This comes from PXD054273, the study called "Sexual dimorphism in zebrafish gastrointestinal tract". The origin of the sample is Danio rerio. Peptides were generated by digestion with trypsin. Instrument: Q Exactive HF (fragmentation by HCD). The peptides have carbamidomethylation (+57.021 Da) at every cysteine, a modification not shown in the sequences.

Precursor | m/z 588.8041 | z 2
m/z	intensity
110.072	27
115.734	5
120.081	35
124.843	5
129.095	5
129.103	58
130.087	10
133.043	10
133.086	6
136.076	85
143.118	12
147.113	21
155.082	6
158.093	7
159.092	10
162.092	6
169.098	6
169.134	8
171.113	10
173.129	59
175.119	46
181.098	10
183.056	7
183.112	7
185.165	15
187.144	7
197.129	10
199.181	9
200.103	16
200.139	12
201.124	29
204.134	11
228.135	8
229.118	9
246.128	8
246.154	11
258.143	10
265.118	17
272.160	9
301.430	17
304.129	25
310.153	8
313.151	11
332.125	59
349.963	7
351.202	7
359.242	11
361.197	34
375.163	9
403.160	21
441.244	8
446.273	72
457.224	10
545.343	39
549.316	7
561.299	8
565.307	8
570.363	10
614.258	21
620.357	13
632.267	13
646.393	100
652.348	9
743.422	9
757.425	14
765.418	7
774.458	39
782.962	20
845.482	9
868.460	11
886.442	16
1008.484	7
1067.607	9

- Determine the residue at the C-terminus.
  Arginine [R].

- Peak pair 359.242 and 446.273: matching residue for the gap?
  They sit 87.031 apart, and that matches serine (S) (residue mass 87.032).

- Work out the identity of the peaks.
  175.12: y(1); 246.15: y(2); 359.24: y(3); 446.27: y(4); 545.34: y(5); 646.39: y(6); 774.46: y(7); 845.48: y(8); 332.13: b(3); 403.16: b(4); 632.27: b(6); 158.09: y(1)-NH3; 757.43: y(7)-NH3; 614.26: b(6)-H2O; 304.13: a(3); 173.13: int(TV-CO); 183.11: int(TV-H2O); 200.10: int(AQ); 201.12: int(TV); 272.16: int(SLA); 136.08: imm. Y

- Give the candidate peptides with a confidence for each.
  [-17.0265]-QGYAQTVSLAR
Reliability: confident, 99%

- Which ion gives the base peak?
  Peak at m/z 646.393, assigned y(6): the last 6 residues (TVSLAR), charge 1+.